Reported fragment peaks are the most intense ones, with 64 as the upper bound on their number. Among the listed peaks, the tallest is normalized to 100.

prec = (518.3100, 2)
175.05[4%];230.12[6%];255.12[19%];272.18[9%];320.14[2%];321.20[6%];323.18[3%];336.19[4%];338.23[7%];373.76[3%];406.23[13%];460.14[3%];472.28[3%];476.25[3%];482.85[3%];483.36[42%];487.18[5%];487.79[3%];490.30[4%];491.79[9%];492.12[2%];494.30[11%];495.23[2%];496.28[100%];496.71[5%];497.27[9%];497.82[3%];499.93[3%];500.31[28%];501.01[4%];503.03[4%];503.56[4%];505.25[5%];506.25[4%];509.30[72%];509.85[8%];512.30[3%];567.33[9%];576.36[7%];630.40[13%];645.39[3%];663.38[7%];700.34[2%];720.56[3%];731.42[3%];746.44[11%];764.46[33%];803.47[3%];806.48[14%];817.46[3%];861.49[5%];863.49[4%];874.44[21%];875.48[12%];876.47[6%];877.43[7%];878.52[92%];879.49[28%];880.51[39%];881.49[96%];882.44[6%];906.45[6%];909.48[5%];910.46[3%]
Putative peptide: [+304.2071]-TVASTPR - 99%
Modifications: a TMTpro tag on the N-terminus
Chemical formula: C38[13C]7H79N11[15N]2O14
Monoisotopic mass: 1034.6045 Da
Mass error: +0.9 ppm
Share of listed intensity explained: 23%
Backbone bonds with an ion: 6 of 6
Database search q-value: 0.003
Source protein: Single-stranded DNA-binding protein (KY5_2580, A0A291Q7S6)
Protein positions: 33-39
Peptide ends: one end was not made by the enzyme
Order not shown by the fragments: none
Assigned peaks:
m/z 175.05: y1
m/z 255.12: y2-NH3
m/z 272.18: y2
m/z 406.23: b1
m/z 505.25: b2
m/z 509.30: prec-H2O^2
m/z 576.36: b3
m/z 630.40: y6
m/z 645.39: b4-H2O
m/z 663.38: b4
m/z 746.44: b5-H2O
m/z 764.46: b5
m/z 861.49: b6

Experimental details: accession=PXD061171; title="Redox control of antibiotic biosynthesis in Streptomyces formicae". Taxonomy: Streptomyces formicae. The sample: material: whole-cell biomass; medium: SFM agar; time: 5 days growth. Proteolysis was carried out with trypsin. How were the spectra acquired? On Orbitrap Eclipse, using CID. Fragment masses are of low resolution, good to about 0.5 m/z.